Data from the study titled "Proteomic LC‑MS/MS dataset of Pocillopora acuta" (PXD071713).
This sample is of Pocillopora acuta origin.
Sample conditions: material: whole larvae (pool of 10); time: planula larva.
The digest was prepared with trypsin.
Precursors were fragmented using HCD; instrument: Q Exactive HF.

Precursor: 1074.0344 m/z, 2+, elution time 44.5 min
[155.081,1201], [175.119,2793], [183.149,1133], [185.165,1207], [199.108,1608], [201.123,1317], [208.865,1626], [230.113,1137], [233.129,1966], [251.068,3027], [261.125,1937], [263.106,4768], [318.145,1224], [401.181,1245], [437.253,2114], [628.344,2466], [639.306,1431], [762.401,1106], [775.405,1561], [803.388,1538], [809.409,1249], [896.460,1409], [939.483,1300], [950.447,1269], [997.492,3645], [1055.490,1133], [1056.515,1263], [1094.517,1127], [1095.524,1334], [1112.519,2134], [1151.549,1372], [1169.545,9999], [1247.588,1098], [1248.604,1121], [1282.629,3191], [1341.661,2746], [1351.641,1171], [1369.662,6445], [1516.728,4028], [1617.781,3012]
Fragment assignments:
| m/z | ion |
|---|---|
| 175.119 | y1 |
| 437.253 | y3 |
| 639.306 | y5 |
| 809.409 | y7 |
| 896.460 | y8 |
| 997.492 | y9 |
| 1112.519 | y10 |
| 1169.545 | y11 |
| 1282.629 | y12 |
| 1369.662 | y13 |
| 1516.728 | y14 |
| 1617.781 | y15 |
| 1094.517 | y10-H2O |
| 1151.549 | y11-H2O |
| 1351.641 | y13-H2O |
| 185.165 | a2 |
| 155.081 | int. GP |
| 201.123 | int. SI |
| 233.129 | int. PY-CO |
| 261.125 | int. PY |
| 318.145 | int. GPY |
| 1095.524 | y10-H2O isotope |
Interpretation: VLGPYTFSIGDTSGLSDYVR, 99%
Molecular formula: C97H147N23O32
Matched intensity: 64%
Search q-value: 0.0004
Neutral mass: 2146.054 Da